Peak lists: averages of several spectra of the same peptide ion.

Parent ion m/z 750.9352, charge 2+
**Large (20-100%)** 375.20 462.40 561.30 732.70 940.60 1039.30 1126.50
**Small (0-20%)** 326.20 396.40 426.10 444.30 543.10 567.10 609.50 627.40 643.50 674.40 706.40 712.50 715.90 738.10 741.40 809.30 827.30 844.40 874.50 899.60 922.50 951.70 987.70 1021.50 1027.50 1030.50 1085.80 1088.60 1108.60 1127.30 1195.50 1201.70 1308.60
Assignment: DIALTLEAIVSSLR, confident
Modified residues: none
Elemental formula: C66H117N17O22
Monoisotopic mass: 1499.8559 Da
Explained intensity: 64%
Bond coverage: 8 of 13
Species: Schizosaccharomyces pombe
Order taken from the database: D1-A3, E7-A8, S12-R14
Fragment matches:
375.20: y3
444.30: y4-H2O
462.40: y4
561.30: y5
627.40: b6
674.40: y6
809.30: b8-H2O
827.30: b8
874.50: y8
922.50: b9-H2O
940.60: b9
987.70: y9
1021.50: b10-H2O
1088.60: y10
1108.60: b11-H2O
1126.50: b11
1127.30: b11 isotope
1201.70: y11
1308.60: b13-H2O

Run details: The sample under study is from Schizosaccharomyces pombe. Acquired with CID fragmentation. The fragment scans are low resolution (about ±0.5 m/z).